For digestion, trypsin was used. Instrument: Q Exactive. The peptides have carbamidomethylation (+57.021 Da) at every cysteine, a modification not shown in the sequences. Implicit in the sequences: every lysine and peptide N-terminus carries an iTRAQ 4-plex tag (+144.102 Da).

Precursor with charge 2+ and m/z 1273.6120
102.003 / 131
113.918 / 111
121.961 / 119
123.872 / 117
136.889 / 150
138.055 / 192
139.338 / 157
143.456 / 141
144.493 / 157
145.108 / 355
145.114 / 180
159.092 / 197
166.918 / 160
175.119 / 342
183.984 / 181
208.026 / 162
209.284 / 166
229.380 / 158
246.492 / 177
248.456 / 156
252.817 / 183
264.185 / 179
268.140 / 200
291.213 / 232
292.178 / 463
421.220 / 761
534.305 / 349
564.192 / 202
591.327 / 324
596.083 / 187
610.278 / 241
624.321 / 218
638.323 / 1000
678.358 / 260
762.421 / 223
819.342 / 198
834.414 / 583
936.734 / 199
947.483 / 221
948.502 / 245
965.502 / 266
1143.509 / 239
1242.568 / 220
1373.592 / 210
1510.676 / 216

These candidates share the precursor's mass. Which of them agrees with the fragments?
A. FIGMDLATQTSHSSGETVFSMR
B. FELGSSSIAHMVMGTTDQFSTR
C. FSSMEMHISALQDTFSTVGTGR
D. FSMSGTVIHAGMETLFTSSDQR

The peptide is FELGSSSIAHMVMGTTDQFSTR (B).

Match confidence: 99%
Assigned peaks: 175.12 (y1), 638.32 (y5), 1143.51 (y10), 1242.57 (y11), 1510.68 (y13), 292.18 (b1), 421.22 (b2), 534.31 (b3), 591.33 (b4), 678.36 (b5), 965.50 (b8), 834.41 (b7-H2O), 264.19 (a1), 145.11 (whole tag)